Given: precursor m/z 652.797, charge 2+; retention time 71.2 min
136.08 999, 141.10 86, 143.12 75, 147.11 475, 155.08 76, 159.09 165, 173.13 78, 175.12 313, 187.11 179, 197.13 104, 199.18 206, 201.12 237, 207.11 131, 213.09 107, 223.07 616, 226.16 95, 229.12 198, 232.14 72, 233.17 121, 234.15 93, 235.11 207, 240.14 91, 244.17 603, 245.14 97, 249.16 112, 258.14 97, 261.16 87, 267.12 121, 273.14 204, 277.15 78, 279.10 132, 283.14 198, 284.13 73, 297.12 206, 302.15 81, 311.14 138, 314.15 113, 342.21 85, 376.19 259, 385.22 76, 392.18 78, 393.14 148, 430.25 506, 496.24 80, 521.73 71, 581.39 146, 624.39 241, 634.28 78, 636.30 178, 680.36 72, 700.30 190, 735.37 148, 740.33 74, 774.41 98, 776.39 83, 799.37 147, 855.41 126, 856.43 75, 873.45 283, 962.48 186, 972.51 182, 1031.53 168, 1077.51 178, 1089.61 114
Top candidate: YDNLVGM(+15.99)FDSK (very high, 99%)
PTMs: oxidation on M7
Formula: C57H85N13O20S
Monoisotopic mass: 1303.5755 Da
Bonds covered: 7 of 10
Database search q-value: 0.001
Neutral mass: 1303.579 Da
Order taken from the database: Y1-D2, G6-M7, F8-D9
Marked peaks: 136.08 Y immonium, 147.11 y1, 234.15 y2, 279.10 b2, 393.14 b3, 496.24 y4, 636.30 y6-CH4SO, 700.30 y6, 735.37 y7-CH4SO, 799.37 y7

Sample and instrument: Derived from Bombyx mori. Recorded for this sample: material: whole animal; time: pupa, day 3 post-pupation; stage: pupa. The protease here was trypsin. Instrument: Orbitrap Exploris 480; fragmentation: HCD.